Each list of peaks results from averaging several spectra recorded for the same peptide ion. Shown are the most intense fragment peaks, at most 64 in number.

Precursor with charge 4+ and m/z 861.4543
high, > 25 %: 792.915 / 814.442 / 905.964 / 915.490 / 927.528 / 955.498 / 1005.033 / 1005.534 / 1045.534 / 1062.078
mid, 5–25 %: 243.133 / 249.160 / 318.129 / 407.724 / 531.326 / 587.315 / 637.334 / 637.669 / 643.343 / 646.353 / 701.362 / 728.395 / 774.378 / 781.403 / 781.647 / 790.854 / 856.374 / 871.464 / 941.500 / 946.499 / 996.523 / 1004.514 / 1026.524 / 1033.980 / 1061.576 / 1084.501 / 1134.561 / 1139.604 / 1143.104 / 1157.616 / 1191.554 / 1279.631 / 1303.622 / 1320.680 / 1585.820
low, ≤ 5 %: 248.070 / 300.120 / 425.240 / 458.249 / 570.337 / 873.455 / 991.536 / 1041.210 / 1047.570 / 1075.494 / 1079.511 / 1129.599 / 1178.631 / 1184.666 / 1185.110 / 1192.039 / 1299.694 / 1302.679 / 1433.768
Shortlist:
1. SRETLN[+0.9840]LLKEN[+0.9840]GVEPEVVLYLETPADAATLR, probability 90%
PTMs: deamidation on N6 and deamidation on N11
Molecular formula: C151H248N38O53
Calculated mass: 3441.7879 Da
Backbone bonds with an ion: 10 of 30
Species: Escherichia coli
Residues whose order the peaks leave open: S1-L5, N6-E14, P15-V17, L21-E22, P24-A25, A27-R31
Ion assignments: 243.133 (int. LE); 407.724 (y8 2+); 425.240 (int. PEVV); 458.249 (y9 2+); 531.326 (y5); 587.315 (b5); 637.669 (b17 3+); 646.353 (y6); 814.442 (y8); 915.490 (y9); 996.523 (b18-H2O 2+); 1005.534 (b18 2+); 1026.524 (y10-H2O); 1062.078 (b19 2+); 1139.604 (y11-H2O); 1157.616 (y11); 1185.110 (y22-H2O 2+); 1302.679 (y12-H2O); 1320.680 (y12); 1433.768 (y13); 1585.820 (b14)

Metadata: Source species: Escherichia coli. For these spectra the fragmentation method was HCD.